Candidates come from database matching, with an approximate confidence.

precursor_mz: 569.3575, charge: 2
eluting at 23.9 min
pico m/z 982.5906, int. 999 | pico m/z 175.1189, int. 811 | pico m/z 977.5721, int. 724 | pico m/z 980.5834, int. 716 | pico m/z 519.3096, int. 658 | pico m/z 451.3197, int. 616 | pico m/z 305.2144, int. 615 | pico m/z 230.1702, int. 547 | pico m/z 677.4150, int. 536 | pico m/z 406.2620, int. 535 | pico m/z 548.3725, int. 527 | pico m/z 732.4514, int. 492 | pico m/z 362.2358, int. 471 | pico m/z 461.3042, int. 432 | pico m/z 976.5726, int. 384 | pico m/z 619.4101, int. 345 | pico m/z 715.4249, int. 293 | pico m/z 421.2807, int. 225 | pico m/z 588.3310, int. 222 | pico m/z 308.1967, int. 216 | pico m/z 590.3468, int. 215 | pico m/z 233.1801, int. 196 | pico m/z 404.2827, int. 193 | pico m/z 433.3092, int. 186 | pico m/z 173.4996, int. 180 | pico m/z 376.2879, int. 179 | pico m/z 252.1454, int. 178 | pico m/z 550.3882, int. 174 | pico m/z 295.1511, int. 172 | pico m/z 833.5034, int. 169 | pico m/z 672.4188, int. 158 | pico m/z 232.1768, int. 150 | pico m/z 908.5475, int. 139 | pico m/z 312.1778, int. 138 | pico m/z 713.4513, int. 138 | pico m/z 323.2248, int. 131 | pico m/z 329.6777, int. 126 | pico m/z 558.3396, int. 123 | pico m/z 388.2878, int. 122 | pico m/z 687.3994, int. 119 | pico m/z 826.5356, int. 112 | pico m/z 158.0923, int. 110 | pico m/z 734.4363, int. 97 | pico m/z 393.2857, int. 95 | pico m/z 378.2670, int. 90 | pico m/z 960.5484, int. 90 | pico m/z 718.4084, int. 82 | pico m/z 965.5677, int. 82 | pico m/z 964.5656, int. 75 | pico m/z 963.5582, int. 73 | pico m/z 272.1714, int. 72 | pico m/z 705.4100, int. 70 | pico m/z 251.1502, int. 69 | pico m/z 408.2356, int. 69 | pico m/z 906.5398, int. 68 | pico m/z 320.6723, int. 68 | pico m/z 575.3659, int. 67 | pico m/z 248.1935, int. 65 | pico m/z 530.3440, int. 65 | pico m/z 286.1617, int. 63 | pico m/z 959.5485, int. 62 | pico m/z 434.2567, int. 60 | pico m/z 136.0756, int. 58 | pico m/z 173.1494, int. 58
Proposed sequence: [+304.2071]-TPPIIHR
Estimated probability: 95%
Next best: none
Mods: a TMTpro tag on the N-terminus; Formula: C46[13C]7H89N13[15N]2O12; Error: +1.2 ppm; Intensity explained: 23%; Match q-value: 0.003; Residues the ladder does not order: P2-I4
Assigned peaks:
pico m/z 982.5906, int. 999 <unknown> | pico m/z 175.1189, int. 811 <y1> | pico m/z 977.5721, int. 724 <unknown> | pico m/z 980.5834, int. 716 <unknown> | pico m/z 519.3096, int. 658 <unknown> | pico m/z 451.3197, int. 616 <unknown> | pico m/z 305.2144, int. 615 <cleaved tag> | pico m/z 230.1702, int. 547 <unknown> | pico m/z 677.4150, int. 536 <unknown> | pico m/z 406.2620, int. 535 <b1> | pico m/z 548.3725, int. 527 <unknown> | pico m/z 732.4514, int. 492 <y6> | pico m/z 362.2358, int. 471 <unknown> | pico m/z 461.3042, int. 432 <unknown> | pico m/z 976.5726, int. 384 <unknown> | pico m/z 619.4101, int. 345 <unknown> | pico m/z 715.4249, int. 293 <y6-NH3> | pico m/z 421.2807, int. 225 <unknown> | pico m/z 588.3310, int. 222 <unknown> | pico m/z 308.1967, int. 216 <unknown> | pico m/z 590.3468, int. 215 <unknown> | pico m/z 233.1801, int. 196 <unknown> | pico m/z 404.2827, int. 193 <unknown> | pico m/z 433.3092, int. 186 <unknown> | pico m/z 173.4996, int. 180 <unknown> | pico m/z 376.2879, int. 179 <unknown> | pico m/z 252.1454, int. 178 <unknown> | pico m/z 550.3882, int. 174 <unknown> | pico m/z 295.1511, int. 172 <y2-NH3> | pico m/z 833.5034, int. 169 <unknown> | pico m/z 672.4188, int. 158 <unknown> | pico m/z 232.1768, int. 150 <unknown> | pico m/z 908.5475, int. 139 <unknown> | pico m/z 312.1778, int. 138 <y2> | pico m/z 713.4513, int. 138 <b4> | pico m/z 323.2248, int. 131 <unknown> | pico m/z 329.6777, int. 126 <unknown> | pico m/z 558.3396, int. 123 <unknown> | pico m/z 388.2878, int. 122 <unknown> | pico m/z 687.3994, int. 119 <unknown> | pico m/z 826.5356, int. 112 <b5> | pico m/z 158.0923, int. 110 <y1-NH3> | pico m/z 734.4363, int. 97 <unknown> | pico m/z 393.2857, int. 95 <unknown> | pico m/z 378.2670, int. 90 <a1> | pico m/z 960.5484, int. 90 <unknown> | pico m/z 718.4084, int. 82 <unknown> | pico m/z 965.5677, int. 82 <unknown> | pico m/z 964.5656, int. 75 <unknown> | pico m/z 963.5582, int. 73 <unknown> | pico m/z 272.1714, int. 72 <unknown> | pico m/z 705.4100, int. 70 <unknown> | pico m/z 251.1502, int. 69 <unknown> | pico m/z 408.2356, int. 69 <y3-NH3> | pico m/z 906.5398, int. 68 <unknown> | pico m/z 320.6723, int. 68 <unknown> | pico m/z 575.3659, int. 67 <unknown> | pico m/z 248.1935, int. 65 <unknown> | pico m/z 530.3440, int. 65 <unknown> | pico m/z 286.1617, int. 63 <unknown> | pico m/z 959.5485, int. 62 <unknown> | pico m/z 434.2567, int. 60 <unknown> | pico m/z 136.0756, int. 58 <unknown> | pico m/z 173.1494, int. 58 <unknown>

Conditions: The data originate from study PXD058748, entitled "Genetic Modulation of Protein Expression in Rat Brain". Sample from Rattus norvegicus. The digest was prepared with trypsin. The fragmentation method was HCD, and the measurements were made on Orbitrap Fusion.